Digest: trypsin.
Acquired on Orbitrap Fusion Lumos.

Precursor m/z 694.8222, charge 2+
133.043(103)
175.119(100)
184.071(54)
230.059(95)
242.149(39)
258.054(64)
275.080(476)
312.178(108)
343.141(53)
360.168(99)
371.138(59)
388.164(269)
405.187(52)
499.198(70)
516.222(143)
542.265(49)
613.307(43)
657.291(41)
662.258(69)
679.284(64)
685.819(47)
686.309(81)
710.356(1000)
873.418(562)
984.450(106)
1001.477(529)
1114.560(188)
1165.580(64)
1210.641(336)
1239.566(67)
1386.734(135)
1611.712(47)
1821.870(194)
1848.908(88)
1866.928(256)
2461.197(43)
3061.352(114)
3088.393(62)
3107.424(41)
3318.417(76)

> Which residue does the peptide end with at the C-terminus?
Arginine, R.

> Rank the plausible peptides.
C[Carbamidomethyl]NIQYPATEHR - 0.99

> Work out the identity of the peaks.
175.12 -> y1 | 312.18 -> y2 | 542.27 -> y4 | 613.31 -> y5 | 710.36 -> y6 | 873.42 -> y7 | 1001.48 -> y8 | 1114.56 -> y9 | 275.08 -> b2 | 388.16 -> b3 | 516.22 -> b4 | 679.28 -> b5 | 984.45 -> y8-NH3 | 258.05 -> b2-NH3 | 371.14 -> b3-NH3 | 499.20 -> b4-NH3 | 662.26 -> b5-NH3 | 133.04 -> a1 | 360.17 -> a3 | 685.82 -> precursor-H2O(2+) | 686.31 -> precursor-NH3(2+) | 242.15 -> int. IQ